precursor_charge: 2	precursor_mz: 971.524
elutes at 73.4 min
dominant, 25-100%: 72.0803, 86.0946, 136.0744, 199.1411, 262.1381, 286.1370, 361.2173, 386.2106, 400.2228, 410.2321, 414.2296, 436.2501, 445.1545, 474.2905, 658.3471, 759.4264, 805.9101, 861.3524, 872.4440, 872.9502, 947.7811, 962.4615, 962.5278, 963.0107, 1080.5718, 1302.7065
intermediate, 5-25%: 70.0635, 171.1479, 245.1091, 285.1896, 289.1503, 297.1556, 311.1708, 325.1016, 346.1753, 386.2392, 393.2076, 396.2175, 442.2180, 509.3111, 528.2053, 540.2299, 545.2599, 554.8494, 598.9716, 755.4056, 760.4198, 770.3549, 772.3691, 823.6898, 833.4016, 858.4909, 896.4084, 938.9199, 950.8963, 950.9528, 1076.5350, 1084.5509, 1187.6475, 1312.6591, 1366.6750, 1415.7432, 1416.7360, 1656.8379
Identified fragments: 262.1381 [y2+ +DK], 474.2905 [y4+ +IV], 759.4264 [y7+ +EGV], 858.4909 [y8+ +V], 1187.6475 [y11+ +SEL], 1415.7432 [y13+ +NN], 872.4440 [y17++], 199.1411 [b2+ +VV], 414.2296 [b5+ +GGT], 755.4056 [b8+ +INN], 1084.5509 [b11+ +SEL], 1312.6591 [b13+ +VE], 245.1091 [y2-NH3+], 396.2175 [b5-H2O+], 509.3111 [b6-H2O+], 171.1479 [a2+], 386.2392 [a5+], 962.5278 [parent-H2O++], 963.0107 [parent-NH3++], 286.1370 [internal VEG], 72.0803 [immonium V], 86.0946 [immonium L/I], 872.9502 [y17++ M+1], 1416.7360 [y13+ M+1]
First choice: VVGGTINNSELVEGVIVDK
Certainty: 0.99
PTMs: none | Calculated mass: 1941.0419 Da | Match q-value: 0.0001 | Measured neutral mass: 1941.033 Da

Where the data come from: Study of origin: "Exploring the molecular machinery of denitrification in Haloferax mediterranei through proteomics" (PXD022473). The sample material stems from Haloferax mediterranei ATCC 33500. The sample: strain: R-4 (ATCC 33500); material: membrane fraction (detergent micelles); genotype: wild type; treatment: anaerobic with 50 mM nitrate (denitrifying); time: 6 days anaerobic incubation; medium: 20% salt water with 0.5% yeast extract; extract: Triton X-100 solubilised membrane proteins; method: reversed-phase peptide LC, positive ESI QTOF, Auto MS/MS. Enzyme used for proteolysis: trypsin. Fragmentation used: CID.